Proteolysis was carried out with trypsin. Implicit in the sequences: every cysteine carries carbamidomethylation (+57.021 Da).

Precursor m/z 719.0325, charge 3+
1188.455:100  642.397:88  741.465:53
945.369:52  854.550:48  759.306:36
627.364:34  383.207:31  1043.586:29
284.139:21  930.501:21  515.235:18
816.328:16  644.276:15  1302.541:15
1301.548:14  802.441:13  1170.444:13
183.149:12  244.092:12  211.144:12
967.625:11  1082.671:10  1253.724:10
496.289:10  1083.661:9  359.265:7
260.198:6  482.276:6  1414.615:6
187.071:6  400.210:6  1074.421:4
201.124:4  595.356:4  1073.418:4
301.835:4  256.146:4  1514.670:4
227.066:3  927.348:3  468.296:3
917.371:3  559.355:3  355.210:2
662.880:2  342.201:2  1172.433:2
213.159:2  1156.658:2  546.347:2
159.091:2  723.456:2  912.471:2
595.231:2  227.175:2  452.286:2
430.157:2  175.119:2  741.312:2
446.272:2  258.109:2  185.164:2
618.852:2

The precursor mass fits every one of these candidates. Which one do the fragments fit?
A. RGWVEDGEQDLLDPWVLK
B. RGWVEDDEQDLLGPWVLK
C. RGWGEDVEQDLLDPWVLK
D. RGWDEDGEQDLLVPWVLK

Answer: D
For the b and y ions, the match counts are 4 for A, 4 for B, 4 for C and 17 for D.

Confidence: high
Marked peaks:
260.198 y2
359.265 y3
642.397 y5
741.465 y6
854.550 y7
967.625 y8
1082.671 y9
400.210 b3
515.235 b4
644.276 b5
759.306 b6
816.328 b7
945.369 b8
1073.418 b9
1188.455 b10
1301.548 b11
1414.615 b12
927.348 b8-H2O
1170.444 b10-H2O
917.371 a8
185.164 LV-CO internal
187.071 GE internal
213.159 LV internal
227.175 LL internal
244.092 QD internal
256.146 PW-CO internal
258.109 EQ internal
284.139 PW internal
342.201 DLL internal
383.207 VPW internal
430.157 DGEQ internal
482.276 VPWV internal
496.289 LVPW internal
159.091 immonium W
1074.421 b9 iso1
1302.541 b11 iso1
Probable second peptide in the scan: IAPILQNELASLR, 2+, precursor 719.42. Ions: y1 175.119, y4 446.272, y5 559.355, y7 802.441, y8 930.501, y9 1043.586, y11 1253.724